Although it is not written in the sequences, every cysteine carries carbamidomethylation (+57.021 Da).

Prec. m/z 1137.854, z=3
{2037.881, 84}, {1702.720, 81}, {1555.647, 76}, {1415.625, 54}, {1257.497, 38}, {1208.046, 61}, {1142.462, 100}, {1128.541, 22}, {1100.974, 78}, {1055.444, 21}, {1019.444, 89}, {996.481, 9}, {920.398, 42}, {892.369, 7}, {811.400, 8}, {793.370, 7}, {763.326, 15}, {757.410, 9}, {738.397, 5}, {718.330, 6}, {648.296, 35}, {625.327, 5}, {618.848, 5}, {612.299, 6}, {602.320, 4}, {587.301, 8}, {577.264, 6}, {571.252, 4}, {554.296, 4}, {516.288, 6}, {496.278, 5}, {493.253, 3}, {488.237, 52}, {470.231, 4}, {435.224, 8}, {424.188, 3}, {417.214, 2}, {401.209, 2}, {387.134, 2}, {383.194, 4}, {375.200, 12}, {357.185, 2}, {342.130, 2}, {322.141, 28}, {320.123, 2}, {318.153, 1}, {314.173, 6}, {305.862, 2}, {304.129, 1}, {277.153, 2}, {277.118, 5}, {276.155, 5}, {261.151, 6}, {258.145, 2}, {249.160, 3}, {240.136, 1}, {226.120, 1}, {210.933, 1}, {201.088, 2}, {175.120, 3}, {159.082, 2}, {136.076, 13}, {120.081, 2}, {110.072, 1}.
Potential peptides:
1. SAYLFGDSGVTLYPTHFANLDSYEDASDAER, probability 99%
Chemical formula: C151H215N37O54
Calculated mass: 3410.5215 Da
Intensity explained: 80%
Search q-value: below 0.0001
Precursor neutral mass: 3410.540 Da
Identified fragments: y1 (175.120) | y3 (375.200) | y5 (577.264) | y6 (648.296) | y7 (763.326) | y8 (892.369) | y9 (1055.444) | y10 (1142.462) | y11 (1257.497) | y14 (1555.647) | y15 (1702.720) | y16++ (920.398) | y18 (2037.881) | y18++ (1019.444) | y19++ (1100.974) | y21++ (1208.046) | y26++ (1415.625) | b3 (322.141) | b4 (435.224) | y3-H2O (357.185) | b3-H2O (304.129) | b4-H2O (417.214) | internal AE (201.088) | internal GVT-H2O (240.136) | internal GVT (258.145) | internal FGD (320.123) | imm H (110.072) | imm F (120.081) | imm Y (136.076)

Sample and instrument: The study's record names Homo sapiens and Toxoplasma gondii RH. Sample details: strain: RH AP2XII-1 mAID / AP2XI-2 mAID; material: infected human foreskin fibroblast cells; genotype: AP2XII-1 and AP2XI-2 conditional double knockdown (auxin-inducible degron); treatment: indole-3-acetic acid (AP2 depletion); time: 48 h; medium: DMEM with 10% fetal bovine serum. The proteins were cleaved with trypsin. These spectra were measured on Q Exactive HF.